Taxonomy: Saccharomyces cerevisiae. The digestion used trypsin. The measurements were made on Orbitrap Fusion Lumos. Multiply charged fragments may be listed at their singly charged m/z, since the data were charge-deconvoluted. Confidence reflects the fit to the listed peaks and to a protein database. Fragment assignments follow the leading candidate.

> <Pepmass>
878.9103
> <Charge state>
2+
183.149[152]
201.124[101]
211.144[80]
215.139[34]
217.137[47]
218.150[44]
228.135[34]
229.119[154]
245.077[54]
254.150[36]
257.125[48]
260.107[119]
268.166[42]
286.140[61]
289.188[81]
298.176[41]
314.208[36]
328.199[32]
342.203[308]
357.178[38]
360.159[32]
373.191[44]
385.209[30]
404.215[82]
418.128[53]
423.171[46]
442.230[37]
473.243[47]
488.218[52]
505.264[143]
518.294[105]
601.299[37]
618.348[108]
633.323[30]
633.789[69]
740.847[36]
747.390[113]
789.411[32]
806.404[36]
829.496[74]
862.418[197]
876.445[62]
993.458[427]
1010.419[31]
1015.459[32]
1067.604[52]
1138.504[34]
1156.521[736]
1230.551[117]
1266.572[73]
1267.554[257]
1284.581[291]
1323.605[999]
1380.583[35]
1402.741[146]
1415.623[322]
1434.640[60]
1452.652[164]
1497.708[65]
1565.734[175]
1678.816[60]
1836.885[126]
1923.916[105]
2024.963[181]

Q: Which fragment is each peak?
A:
y2: 218.150
y3: 289.188
y4: 404.215
y5: 505.264
y6: 618.348
y7: 747.390
y8: 862.418
y9: 993.458
y10: 1156.521
y11: 1284.581
y12: 1415.623
b2: 229.119
b3: 342.203
b4: 473.243
b5: 601.299
y10-H2O: 1138.504
y11-H2O: 1266.572
y11-NH3: 1267.554
y11-H2O++: 633.789
a2: 201.124
a3: 314.208
internal-LT: 215.139
internal-DE: 245.077
internal-MQ: 260.107
internal-DIM: 360.159
internal-IMQ: 373.191
internal-MQY: 423.171
internal-DIMQ: 488.218

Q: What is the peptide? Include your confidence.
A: LDIMQYMDELTDAAK (very strong, 99%)